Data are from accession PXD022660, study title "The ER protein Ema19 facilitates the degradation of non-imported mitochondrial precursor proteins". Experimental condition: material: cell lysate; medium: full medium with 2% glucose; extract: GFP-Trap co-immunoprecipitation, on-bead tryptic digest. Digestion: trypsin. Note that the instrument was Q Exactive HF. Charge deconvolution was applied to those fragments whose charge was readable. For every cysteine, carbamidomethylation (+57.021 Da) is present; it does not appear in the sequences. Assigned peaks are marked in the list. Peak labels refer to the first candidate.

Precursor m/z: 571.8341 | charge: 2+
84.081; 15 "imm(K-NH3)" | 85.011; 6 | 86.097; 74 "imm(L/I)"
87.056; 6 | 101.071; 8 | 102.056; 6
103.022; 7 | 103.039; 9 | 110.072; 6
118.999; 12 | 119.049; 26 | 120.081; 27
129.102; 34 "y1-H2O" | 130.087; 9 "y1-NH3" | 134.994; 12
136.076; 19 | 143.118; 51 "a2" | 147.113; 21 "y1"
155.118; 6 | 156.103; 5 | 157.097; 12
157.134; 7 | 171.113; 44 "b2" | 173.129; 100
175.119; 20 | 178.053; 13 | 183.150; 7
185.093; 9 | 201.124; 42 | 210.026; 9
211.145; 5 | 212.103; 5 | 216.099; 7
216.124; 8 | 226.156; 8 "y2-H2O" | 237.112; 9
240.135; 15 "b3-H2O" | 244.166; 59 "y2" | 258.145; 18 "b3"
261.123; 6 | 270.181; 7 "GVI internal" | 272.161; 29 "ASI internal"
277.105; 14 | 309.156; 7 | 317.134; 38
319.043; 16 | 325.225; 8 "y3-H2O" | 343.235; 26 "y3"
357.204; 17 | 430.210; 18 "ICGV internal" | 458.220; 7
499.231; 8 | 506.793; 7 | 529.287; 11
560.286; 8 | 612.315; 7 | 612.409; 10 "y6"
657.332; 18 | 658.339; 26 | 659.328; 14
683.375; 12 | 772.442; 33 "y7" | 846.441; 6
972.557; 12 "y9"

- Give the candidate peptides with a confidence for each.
  VASICGVIVPK (very high, 99%)